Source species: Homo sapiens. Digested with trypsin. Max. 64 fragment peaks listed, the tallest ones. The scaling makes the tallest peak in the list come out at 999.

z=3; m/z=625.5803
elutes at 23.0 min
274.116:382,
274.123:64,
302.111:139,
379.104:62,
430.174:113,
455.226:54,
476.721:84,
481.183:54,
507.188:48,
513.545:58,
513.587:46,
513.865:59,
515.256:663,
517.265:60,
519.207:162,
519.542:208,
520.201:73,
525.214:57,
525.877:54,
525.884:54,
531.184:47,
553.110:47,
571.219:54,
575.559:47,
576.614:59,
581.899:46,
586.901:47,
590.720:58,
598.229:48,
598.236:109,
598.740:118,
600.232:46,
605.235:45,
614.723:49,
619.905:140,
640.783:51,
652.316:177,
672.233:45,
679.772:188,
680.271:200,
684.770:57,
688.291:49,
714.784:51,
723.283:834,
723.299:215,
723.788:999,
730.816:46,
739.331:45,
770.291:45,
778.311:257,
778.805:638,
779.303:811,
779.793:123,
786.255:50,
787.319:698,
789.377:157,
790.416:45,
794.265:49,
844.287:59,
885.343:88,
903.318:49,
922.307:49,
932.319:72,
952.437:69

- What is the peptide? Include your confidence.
  DWQSYY(ph)YHHPQDR - 0.90 or DWQSY(ph)YYHHPQDR - 0.05
Localization is not certain.

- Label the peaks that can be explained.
  274.116 -> a2; 302.111 -> b2; 430.174 -> b3; 476.721 -> y7++; 515.256 -> y4; 525.214 -> y11+++; 598.236 -> y8++; 598.740 -> y8++ isotope; 619.905 -> precursor-NH3+++; 652.316 -> y5; 672.233 -> b9-NH3++; 679.772 -> y9++; 680.271 -> b5; 714.784 -> y10-NH3++; 723.283 -> y10++; 723.788 -> y10++ isotope; 778.311 -> y11-H2O++; 778.805 -> y11-NH3++; 779.303 -> y11-NH3++ isotope; 787.319 -> y11++; 789.377 -> y6; 952.437 -> y7